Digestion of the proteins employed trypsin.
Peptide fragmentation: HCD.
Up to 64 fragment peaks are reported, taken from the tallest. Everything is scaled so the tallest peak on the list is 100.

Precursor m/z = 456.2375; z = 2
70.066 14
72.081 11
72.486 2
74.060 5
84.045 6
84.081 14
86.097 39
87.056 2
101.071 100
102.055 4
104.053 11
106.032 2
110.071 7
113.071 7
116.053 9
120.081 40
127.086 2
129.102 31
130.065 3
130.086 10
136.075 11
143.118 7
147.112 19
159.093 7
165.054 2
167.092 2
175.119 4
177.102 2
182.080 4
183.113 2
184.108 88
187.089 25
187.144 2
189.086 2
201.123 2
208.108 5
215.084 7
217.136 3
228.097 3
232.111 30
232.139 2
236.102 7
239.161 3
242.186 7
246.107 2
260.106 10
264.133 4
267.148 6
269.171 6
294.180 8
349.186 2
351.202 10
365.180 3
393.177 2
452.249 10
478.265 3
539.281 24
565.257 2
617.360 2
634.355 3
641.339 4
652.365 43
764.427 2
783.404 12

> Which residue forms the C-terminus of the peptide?
It is lysine (K).

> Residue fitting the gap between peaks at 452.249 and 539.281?
The step is 87.032; serine (S) has residue mass 87.032 and matches it.

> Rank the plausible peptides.
  (cam)-AMLSTGFK [high]

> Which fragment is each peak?
y1 = 147.112, y2 = 294.180, y3 = 351.202, y4 = 452.249, y5 = 539.281, y6 = 652.365, y7 = 783.404, b2 = 260.106, y1-H2O = 129.102, y1-NH3 = 130.086, y6-H2O = 634.355, a1 = 101.071, a2 = 232.111, int LS-H2O = 183.113, int ST = 189.086, int LS = 201.123, int STG-H2O = 228.097, int STG = 246.107, int STGF = 393.177, immonium T = 74.060, immonium K-NH3 = 84.081, immonium L/I = 86.097, immonium M = 104.053, immonium F = 120.081

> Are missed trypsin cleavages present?
It has none.